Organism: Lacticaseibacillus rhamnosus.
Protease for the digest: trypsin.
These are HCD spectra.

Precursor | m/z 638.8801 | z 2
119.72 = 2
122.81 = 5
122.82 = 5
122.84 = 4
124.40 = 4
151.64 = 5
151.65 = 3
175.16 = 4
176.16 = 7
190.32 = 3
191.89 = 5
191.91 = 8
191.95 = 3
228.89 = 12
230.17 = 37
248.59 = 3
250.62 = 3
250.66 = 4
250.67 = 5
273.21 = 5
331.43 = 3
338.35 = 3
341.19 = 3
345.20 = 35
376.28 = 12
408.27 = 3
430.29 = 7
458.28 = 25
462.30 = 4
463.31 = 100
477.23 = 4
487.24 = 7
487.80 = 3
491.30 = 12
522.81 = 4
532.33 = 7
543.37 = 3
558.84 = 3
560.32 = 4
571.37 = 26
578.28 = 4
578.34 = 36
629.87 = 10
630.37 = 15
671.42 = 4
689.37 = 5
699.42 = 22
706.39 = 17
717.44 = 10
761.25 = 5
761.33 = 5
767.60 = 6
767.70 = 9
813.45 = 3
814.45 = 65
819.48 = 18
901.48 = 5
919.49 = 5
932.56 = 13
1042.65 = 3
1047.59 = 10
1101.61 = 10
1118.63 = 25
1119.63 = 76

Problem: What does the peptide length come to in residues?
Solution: It contains 7 residues.

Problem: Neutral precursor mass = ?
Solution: Using (m/z − 1.00728) × 2, the mass is 1275.746 Da.

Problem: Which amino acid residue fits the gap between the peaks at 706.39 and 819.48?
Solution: The residue mass of leucine or isoleucine (L/I) is 113.08, which matches the gap of 113.09.

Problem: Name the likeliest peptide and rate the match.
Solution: (+229.16)-DLLQN(+0.98)SK(+229.16)
Probability: 0.99

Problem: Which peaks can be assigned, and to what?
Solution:
| m/z | ion |
|---|---|
| 230.17 | intact tag |
| 345.20 | b1 |
| 376.28 | y1 |
| 430.29 | a2 |
| 458.28 | b2 |
| 463.31 | y2 |
| 543.37 | a3 |
| 560.32 | y3-H2O |
| 571.37 | b3 |
| 578.34 | y3 |
| 629.87 | precursor-H2O 2+ |
| 630.37 | precursor-NH3 2+ |
| 671.42 | a4 |
| 689.37 | y4-NH3 |
| 699.42 | b4 |
| 706.39 | y4 |
| 814.45 | b5 |
| 819.48 | y5 |
| 901.48 | b6 |
| 932.56 | y6 |

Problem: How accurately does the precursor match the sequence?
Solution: +1.3 ppm, based on a calculated m/z of 638.8793.